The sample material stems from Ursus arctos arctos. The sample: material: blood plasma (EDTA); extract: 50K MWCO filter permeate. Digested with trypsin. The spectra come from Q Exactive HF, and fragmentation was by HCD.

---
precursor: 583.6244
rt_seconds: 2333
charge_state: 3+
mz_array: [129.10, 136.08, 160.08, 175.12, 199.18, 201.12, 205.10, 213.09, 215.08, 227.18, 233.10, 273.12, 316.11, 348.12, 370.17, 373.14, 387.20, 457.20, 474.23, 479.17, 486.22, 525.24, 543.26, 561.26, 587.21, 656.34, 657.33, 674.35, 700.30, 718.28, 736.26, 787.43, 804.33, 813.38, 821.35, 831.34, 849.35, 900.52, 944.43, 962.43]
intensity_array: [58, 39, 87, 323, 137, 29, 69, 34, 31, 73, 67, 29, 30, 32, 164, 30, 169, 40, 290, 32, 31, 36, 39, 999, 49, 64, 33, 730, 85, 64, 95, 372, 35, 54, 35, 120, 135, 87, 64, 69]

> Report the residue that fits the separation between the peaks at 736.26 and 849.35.
Observed difference: 113.09. Matching residue: leucine or isoleucine (L/I). Residue mass: 113.08.

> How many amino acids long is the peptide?
16 residues long.

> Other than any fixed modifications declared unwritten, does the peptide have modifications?
No reportable modification.

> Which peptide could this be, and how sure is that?
MTMDEAGLLLLSSPDR (confidence 0.99)

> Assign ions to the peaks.
175.12 is y1, 387.20 is y3, 474.23 is y4, 561.26 is y5, 674.35 is y6, 787.43 is y7, 900.52 is y8, 233.10 is b2, 479.17 is b4, 736.26 is b7, 849.35 is b8, 962.43 is b9, 273.12 is y2-17, 370.17 is y3-17, 457.20 is y4-17, 543.26 is y5-18, 656.34 is y6-18, 215.08 is b2-18, 831.34 is b8-18, 944.43 is b9-18, 205.10 is a2, 199.18 is internal-LL-28, 201.12 is internal-LS, 213.09 is internal-PD, 227.18 is internal-LL, 316.11 is internal-DEA, 348.12 is internal-TMD, 373.14 is internal-DEAG

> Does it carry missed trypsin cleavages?
Missed sites: 0.